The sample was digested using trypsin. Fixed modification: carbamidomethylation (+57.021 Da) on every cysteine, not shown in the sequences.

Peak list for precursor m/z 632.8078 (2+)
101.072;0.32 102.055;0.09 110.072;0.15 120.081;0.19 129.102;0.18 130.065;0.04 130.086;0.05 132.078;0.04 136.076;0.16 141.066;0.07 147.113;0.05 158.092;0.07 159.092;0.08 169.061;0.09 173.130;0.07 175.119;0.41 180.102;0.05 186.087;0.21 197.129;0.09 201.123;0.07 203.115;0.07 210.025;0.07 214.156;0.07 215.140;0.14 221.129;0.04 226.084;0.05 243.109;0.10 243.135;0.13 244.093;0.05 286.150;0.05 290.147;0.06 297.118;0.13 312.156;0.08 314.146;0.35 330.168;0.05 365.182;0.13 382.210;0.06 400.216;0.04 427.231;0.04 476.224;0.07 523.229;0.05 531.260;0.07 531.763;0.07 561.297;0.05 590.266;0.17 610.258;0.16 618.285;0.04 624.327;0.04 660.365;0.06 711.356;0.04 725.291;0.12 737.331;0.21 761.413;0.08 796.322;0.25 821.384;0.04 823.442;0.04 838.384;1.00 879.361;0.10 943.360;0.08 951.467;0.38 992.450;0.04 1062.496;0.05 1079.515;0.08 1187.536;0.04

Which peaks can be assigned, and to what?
{"y1": 175.119, "y2": 290.147, "y3": 476.224, "y4": 590.266, "y5": 737.331, "y6": 838.384, "y7": 951.467, "b2": 186.087, "b3": 314.146, "b4": 427.231, "y8-NH3": 1062.496, "y8-H2O++": 531.260, "b2-NH3": 169.061, "b3-NH3": 297.118, "a2": 158.092, "a3": 286.150, "internal-IT-H2O": 197.129, "internal-IT": 215.140, "internal-NQ": 243.109, "immonium Q": 101.072, "immonium F": 120.081, "immonium W": 159.092, "y8-H2O++ M+1": 531.763}

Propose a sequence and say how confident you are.
#1 ANQITFNWDR (99%)

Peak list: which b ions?
b2, b3 and b4.